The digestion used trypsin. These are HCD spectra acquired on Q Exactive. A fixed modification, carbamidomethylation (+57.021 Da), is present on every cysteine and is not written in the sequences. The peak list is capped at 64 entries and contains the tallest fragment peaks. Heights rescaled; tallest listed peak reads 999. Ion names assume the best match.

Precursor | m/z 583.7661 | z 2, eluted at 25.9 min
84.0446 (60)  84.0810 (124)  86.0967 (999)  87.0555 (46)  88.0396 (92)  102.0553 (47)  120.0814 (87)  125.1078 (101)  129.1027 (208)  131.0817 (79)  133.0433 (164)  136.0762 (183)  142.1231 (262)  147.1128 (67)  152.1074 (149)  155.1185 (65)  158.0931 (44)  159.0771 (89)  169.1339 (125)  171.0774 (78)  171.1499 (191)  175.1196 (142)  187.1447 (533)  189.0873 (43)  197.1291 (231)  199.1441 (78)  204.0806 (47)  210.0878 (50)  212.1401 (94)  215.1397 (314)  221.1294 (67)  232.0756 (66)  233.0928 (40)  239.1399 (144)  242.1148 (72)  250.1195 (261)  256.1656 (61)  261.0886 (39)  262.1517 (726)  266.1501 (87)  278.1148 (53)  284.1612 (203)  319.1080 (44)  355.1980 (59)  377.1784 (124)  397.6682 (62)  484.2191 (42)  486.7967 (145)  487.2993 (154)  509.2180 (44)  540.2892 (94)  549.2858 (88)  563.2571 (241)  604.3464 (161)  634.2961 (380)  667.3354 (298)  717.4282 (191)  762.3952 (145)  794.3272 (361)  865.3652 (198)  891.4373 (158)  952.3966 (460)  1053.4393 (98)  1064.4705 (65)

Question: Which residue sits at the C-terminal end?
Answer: Arginine, written R.

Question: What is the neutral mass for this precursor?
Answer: Mass (neutral) 1165.518 Da, computed as (m/z − 1.00728) × 2.

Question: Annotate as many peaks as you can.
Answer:
175.1196 → y1 +R
262.1517 → y2 +S
377.1784 → y3 +D
563.2571 → y4 +W
634.2961 → y5 +A
794.3272 → y6 +C
397.6682 → y6++
865.3652 → y7 +A
952.3966 → y8 +S
1053.4393 → y9 +T
215.1397 → b2 +LT
158.0931 → y1-NH3
197.1291 → b2-H2O
284.1612 → b3-H2O
355.1980 → b4-H2O
187.1447 → a2
131.0817 → internal SA-CO
159.0771 → internal SA
171.0774 → internal TS-H2O
189.0873 → internal TS
204.0806 → internal AC-CO
232.0756 → internal AC
319.1080 → internal SAC
86.0967 → Imm-L/I
88.0396 → Imm-D
133.0433 → Imm-C(cam)

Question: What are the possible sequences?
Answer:
1. LTSACAWDSR, probability 99%